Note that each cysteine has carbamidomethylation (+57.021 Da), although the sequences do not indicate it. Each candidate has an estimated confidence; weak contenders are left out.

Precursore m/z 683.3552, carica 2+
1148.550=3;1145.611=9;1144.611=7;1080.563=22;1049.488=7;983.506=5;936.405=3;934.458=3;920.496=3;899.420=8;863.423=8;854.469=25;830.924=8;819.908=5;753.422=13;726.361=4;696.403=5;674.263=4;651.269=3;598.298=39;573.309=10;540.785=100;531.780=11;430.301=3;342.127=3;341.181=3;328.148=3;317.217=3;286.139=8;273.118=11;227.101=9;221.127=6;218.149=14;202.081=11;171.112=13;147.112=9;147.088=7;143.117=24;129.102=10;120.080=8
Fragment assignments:
y1+	147.112
y2+	218.149
y3+	317.217
y4+	430.301
y6+	696.403
y7+	753.422
y8+	854.469
y9+	983.506
y10+	1080.563
y10++	540.785
y11++	598.298
b2+	171.112
b3+	286.139
b9+	936.405
b10+	1049.488
b11+	1148.550
y1-H2O+	129.102
y10-H2O++	531.780
a2+	143.117
int. PE	227.101
int. PET	328.148
int. DPE	342.127
int. PETGHE	651.269
Ranking:
1. GIDPETGHEIVAK, 99%
Modifications: none
Elemental formula: C59H96N16O21
Monoisotopic mass: 1364.6936 Da
Error: +1.6 ppm
Explained intensity: 75%
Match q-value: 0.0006
Source protein: DNA topoisomerase 1 (topA, A0R5D9)
Residues: 709-721
Precursor neutral mass: 1364.696 Da
Termini: one end was not made by the enzyme

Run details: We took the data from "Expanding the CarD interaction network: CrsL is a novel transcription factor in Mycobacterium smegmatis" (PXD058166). Sampled organism(s): Mycolicibacterium smegmatis. Sample details: material: cells; genotype: CarD-FLAG; treatment: anhydrotetracycline induction; dose: 1 ng/mL anhydrotetracycline; time: exponential phase (6 h); medium: Middlebrook 7H9 with 0.2% glycerol and 0.05% Tween 80; extract: anti-FLAG immunoprecipitation eluate. Proteins were cut into peptides with trypsin. Instrument = Orbitrap Fusion Lumos; fragmentation = HCD.